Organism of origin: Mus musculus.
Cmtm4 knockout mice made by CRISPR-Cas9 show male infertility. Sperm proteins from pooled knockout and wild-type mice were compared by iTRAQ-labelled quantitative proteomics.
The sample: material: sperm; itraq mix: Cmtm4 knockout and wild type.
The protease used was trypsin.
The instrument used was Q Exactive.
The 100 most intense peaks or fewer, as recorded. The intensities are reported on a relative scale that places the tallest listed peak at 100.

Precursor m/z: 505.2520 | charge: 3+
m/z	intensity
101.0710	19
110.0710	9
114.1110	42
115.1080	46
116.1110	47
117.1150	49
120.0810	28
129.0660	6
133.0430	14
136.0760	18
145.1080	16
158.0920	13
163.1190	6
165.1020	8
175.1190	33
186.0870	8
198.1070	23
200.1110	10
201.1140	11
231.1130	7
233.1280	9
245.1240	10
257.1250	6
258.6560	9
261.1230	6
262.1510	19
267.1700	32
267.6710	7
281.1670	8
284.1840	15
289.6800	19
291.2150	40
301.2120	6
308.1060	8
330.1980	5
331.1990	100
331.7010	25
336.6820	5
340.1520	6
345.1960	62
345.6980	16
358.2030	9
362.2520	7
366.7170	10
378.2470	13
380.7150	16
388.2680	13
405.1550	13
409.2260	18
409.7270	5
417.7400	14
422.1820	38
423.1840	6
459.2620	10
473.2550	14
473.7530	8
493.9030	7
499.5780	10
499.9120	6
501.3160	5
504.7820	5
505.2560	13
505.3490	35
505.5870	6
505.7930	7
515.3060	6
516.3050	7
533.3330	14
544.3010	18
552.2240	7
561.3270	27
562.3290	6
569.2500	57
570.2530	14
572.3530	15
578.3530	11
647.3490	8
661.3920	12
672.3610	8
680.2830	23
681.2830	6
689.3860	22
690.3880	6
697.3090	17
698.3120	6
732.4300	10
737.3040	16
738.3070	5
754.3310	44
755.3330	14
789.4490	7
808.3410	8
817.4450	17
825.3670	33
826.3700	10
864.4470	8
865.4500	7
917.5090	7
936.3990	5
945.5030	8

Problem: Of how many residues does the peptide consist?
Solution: The peptide has 11 residues.

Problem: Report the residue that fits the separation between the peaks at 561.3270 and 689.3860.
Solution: Observed 128.0590, residue mass 128.0586, matched to glutamine (Q).

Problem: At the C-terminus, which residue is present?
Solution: Arginine (R)

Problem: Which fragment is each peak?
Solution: 175.1190 -> y1; 262.1510 -> y2; 422.1820 -> y3; 569.2500 -> y4; 697.3090 -> y5; 754.3310 -> y6; 825.3670 -> y7; 301.2120 -> b1; 561.3270 -> b3; 281.1670 -> b3++; 689.3860 -> b4; 345.1960 -> b4++; 380.7150 -> b5++; 817.4450 -> b6; 409.2260 -> b6++; 945.5030 -> b7; 473.2550 -> b7++; 158.0920 -> y1-NH3; 245.1240 -> y2-NH3; 405.1550 -> y3-NH3; 552.2240 -> y4-NH3; 680.2830 -> y5-NH3; 340.1520 -> y5-H2O++; 737.3040 -> y6-NH3; 808.3410 -> y7-NH3; 936.3990 -> y8-NH3; 544.3010 -> b3-NH3; 672.3610 -> b4-NH3; 336.6820 -> b4-NH3++; 533.3330 -> a3; 661.3920 -> a4; 789.4490 -> a6; 917.5090 -> a7; 499.5780 -> parent-NH3+++; 505.2560 -> parent+++; 129.0660 -> int(AG); 186.0870 -> int(GQ); 233.1280 -> int(PY-CO); 257.1250 -> int(QAG); 261.1230 -> int(PY); 308.1060 -> int(FC(cam)); 101.0710 -> Q immonium; 120.0810 -> F immonium; 133.0430 -> C(cam) immonium; 136.0760 -> Y immonium; 145.1080 -> cleaved tag; 114.1110 -> reporter; 115.1080 -> reporter; 116.1110 -> reporter; 117.1150 -> reporter; 345.6980 -> b4++ iso1; 409.7270 -> b6++ iso1; 423.1840 -> y3 iso1; 473.7530 -> b7++ iso1; 499.9120 -> parent-NH3+++ iso1; 505.5870 -> parent+++ iso1; 562.3290 -> b3 iso1; 570.2530 -> y4 iso1; 681.2830 -> y5-NH3 iso1; 690.3880 -> b4 iso1; 698.3120 -> y5 iso1; 738.3070 -> y6-NH3 iso1; 755.3330 -> y6 iso1; 826.3700 -> y7 iso1

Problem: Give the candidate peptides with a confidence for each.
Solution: (itraq4)-RPYQAGQFC(cam)SR, high, 99%

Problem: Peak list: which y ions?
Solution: y1, y2, y3, y4, y5, y6 and y7.

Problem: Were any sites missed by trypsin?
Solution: Missed sites: 0.

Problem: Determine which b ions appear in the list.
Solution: b1, b3, b4, b5, b6 and b7.